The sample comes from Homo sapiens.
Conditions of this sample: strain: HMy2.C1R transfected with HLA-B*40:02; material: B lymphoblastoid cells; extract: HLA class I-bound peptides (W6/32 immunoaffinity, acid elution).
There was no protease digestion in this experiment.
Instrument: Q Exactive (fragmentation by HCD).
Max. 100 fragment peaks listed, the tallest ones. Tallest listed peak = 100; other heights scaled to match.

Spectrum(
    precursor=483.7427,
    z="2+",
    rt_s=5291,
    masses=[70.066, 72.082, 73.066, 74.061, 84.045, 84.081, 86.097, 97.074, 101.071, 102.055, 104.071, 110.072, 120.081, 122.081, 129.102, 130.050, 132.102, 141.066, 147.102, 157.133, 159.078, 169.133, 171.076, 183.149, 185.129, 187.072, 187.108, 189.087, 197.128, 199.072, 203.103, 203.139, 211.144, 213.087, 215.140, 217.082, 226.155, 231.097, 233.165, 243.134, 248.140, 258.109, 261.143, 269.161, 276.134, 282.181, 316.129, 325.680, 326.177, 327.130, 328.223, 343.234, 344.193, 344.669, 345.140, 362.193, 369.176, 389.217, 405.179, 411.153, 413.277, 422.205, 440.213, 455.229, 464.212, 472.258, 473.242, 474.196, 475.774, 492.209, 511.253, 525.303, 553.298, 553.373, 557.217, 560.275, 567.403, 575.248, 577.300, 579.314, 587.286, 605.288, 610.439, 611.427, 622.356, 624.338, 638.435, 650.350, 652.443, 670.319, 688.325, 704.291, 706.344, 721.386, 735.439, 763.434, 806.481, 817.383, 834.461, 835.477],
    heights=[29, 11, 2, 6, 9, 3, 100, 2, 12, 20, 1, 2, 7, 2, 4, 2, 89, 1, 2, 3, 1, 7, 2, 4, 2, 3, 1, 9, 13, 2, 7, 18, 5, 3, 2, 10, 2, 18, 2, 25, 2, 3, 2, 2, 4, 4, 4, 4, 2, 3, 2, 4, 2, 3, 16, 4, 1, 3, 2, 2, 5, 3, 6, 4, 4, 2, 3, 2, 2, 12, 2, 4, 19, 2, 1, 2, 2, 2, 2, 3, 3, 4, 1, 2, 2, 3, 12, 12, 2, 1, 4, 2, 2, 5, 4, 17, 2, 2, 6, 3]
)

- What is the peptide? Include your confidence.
  SEQFLTEL, very strong

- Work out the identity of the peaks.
  132.102: y1 +L, 261.143: y2 +E, 362.193: y3 +T, 217.082: b2 +SE, 345.140: b3 +Q, 492.209: b4 +F, 605.288: b5 +L, 706.344: b6 +T, 243.134: y2-H2O, 199.072: b2-H2O, 327.130: b3-H2O, 474.196: b4-H2O, 587.286: b5-H2O, 688.325: b6-H2O, 817.383: b7-H2O, 189.087: a2, 464.212: a4, 577.300: a5, 197.128: internal LT-H2O, 203.103: internal TE-CO, 213.087: internal TE-H2O, 215.140: internal LT, 231.097: internal TE, 248.140: internal QF-CO, 258.109: internal EQ, 276.134: internal QF, 389.217: internal QFL, 405.179: internal EQF, 74.061: immonium T, 84.045: immonium E-H2O, 86.097: immonium L/I, 101.071: immonium Q, 102.055: immonium E, 120.081: immonium F

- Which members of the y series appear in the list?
  y1, y2 and y3.

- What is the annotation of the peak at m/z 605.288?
  The peak at m/z 605.288 is b5: the first 5 residues (SEQFL), charge 1+.